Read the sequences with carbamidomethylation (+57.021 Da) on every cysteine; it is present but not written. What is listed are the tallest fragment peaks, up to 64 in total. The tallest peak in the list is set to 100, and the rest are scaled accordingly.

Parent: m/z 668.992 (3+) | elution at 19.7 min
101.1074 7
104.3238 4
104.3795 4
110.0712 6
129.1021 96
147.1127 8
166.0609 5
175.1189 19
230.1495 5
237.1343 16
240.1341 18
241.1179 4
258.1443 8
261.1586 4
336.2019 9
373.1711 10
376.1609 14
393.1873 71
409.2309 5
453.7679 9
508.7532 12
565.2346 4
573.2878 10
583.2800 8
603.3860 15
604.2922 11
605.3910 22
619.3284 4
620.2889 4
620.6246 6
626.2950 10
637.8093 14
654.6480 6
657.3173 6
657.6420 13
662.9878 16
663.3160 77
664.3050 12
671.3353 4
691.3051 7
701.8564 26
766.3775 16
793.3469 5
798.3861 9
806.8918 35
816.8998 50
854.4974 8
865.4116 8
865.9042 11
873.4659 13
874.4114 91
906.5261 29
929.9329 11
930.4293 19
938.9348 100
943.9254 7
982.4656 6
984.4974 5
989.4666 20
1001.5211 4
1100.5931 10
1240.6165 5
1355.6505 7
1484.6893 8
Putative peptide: KEDTEKERPVEVGDW[Dioxidation]R
Estimated confidence: high
Molecular formula: C84H133N25O32
Theoretical neutral mass: 2003.9548 Da
Explained intensity: 67%
Backbone bonds with an ion: 13 of 15
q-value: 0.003
Protein: Troponin I, slow skeletal muscle (TNNI1, P19237)
Position in protein: 147-162
Species: Homo sapiens
Precursor neutral mass: 2003.954 Da
Residues whose order the peaks leave open: P9-V10, G13-D14
Labelled peaks: 101.1074: a1 | 175.1189: y1 | 230.1495: a2 | 240.1341: b2-18 | 241.1179: b2-17 | 258.1443: b2 | 373.1711: b3 | 376.1609: y2-17 | 393.1873: y2 | 508.7532: b8^2 | 565.2346: y4 | 573.2878: y9^2 | 583.2800: y14^3 | 626.2950: y15^3 | 637.8093: y10^2 | 662.9878: precursor-18^3 | 663.3160: precursor-17^3 | 664.3050: y5 | 671.3353: b11^2 | 701.8564: y11^2 | 766.3775: y12^2 | 793.3469: y6 | 798.3861: b14-17^2 | 806.8918: b14^2 | 816.8998: y13^2 | 865.4116: y14-18^2 | 865.9042: y14-17^2 | 874.4114: y14^2 | 929.9329: y15-18^2 | 930.4293: y15-17^2 | 938.9348: y15^2 | 989.4666: y8

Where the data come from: The sample analysed here came from Homo sapiens. Experimental condition: material: right atrium biopsy; clinical group: mitral valve regurgitation; fraction: 2. The peptides come from proteins digested with trypsin. Instrument used: Q Exactive. Fragmentation used: HCD.